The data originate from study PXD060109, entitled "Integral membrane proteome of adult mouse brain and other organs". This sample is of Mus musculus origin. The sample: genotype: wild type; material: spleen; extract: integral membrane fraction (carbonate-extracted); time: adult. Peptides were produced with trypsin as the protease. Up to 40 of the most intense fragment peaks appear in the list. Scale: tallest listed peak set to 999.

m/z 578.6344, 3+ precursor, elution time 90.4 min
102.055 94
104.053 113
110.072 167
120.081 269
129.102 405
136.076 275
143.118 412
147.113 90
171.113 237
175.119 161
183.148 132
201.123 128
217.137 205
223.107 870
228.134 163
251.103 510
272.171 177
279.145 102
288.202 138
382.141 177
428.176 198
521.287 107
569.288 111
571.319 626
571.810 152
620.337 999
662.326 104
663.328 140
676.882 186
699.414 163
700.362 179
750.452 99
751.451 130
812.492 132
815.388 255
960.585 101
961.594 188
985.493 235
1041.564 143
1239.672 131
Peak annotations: 175.119: y1, 288.202: y2, 571.319: y5, 699.414: y6, 812.492: y7, 1041.564: y9, 521.287: y9^2, 571.810: y10^2, 1239.672: y11, 620.337: y11^2, 676.882: y12^2, 251.103: b2, 382.141: b3, 223.107: a2, 428.176: int(PTND), 102.055: immonium E, 104.053: immonium M, 136.076: immonium Y
Matches: {"SYMIPTNDLKPGELR": "99%"}
Modified residues: none; Elemental formula: C76H124N20O24S; Error: -0.3 ppm; Explained intensity: 56%; Cleavages seen: 10 of 14; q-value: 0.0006; Observed mass: 1732.881 Da; Stretches of unproven order: S1-Y2, N7-D8, P11-E13